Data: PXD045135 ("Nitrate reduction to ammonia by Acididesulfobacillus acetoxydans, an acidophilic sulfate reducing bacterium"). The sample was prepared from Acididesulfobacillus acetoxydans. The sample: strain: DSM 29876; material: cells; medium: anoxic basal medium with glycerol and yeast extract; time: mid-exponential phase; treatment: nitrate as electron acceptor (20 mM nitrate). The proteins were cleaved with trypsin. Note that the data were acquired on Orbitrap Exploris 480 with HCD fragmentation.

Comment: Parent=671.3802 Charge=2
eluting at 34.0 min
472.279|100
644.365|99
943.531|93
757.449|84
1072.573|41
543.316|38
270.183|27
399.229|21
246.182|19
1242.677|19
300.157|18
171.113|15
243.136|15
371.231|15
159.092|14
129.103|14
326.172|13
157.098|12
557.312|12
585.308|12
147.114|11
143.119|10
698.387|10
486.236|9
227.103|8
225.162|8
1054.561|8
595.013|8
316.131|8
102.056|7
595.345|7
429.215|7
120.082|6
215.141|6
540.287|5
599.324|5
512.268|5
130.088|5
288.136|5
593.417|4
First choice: VGLEWLTAPEVK
Match probability: 99%
Alternatives: none
Formula: C63H100N14O18; Monoisotopic mass: 1340.7340 Da; Matched intensity: 94%; Bond coverage: 10 of 11; From protein: Bacterial extracellular solute-binding protein, family 5, conserved site (DEACI_0594, A0A8S0W1U8); Protein positions: 109-120; Protein's organism: Acididesulfobacillus acetoxydans; Order not fixed by the main ion series: P9-E10
Peaks accounted for: 147.114 [y1], 246.182 [y2], 472.279 [y4], 543.316 [y5], 644.365 [y6], 757.449 [y7], 943.531 [y8], 1072.573 [y9], 1242.677 [y11], 157.098 [b2], 270.183 [b3], 399.229 [b4], 585.308 [b5], 698.387 [b6], 130.088 [y1-NH3], 1054.561 [y9-H2O], 129.103 [a2], 371.231 [a4], 557.312 [a5], 143.119 [internal GL-CO], 171.113 [internal GL], 215.141 [internal LT], 227.103 [internal PE], 243.136 [internal LE], 288.136 [internal EW-CO], 300.157 [internal GLE], 316.131 [internal EW], 326.172 [internal PEV], 429.215 [internal LEW], 486.236 [internal GLEW], 102.056 [Imm-E], 159.092 [Imm-W]